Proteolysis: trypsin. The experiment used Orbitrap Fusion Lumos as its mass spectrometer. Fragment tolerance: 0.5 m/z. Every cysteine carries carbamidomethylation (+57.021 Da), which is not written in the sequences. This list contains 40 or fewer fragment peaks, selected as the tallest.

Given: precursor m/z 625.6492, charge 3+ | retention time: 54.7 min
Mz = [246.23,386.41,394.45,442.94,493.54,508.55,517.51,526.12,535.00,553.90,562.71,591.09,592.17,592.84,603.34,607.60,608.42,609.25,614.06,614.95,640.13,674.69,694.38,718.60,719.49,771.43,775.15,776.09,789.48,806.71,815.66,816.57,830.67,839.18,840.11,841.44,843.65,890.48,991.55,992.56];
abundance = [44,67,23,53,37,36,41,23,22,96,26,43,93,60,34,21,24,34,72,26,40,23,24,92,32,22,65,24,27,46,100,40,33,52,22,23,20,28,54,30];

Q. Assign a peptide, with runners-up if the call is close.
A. TPQISMSDIDLNMKGPK
Certainty: 0.99

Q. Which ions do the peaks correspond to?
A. {"394.45": "y(7)++", "508.55": "y(9)++", "592.17": "y(16)+++ or b(11)-H2O++", "609.25": "y(11)++", "674.69": "y(12)++", "718.60": "y(13)++", "775.15": "y(14)++", "839.18": "y(15)++"}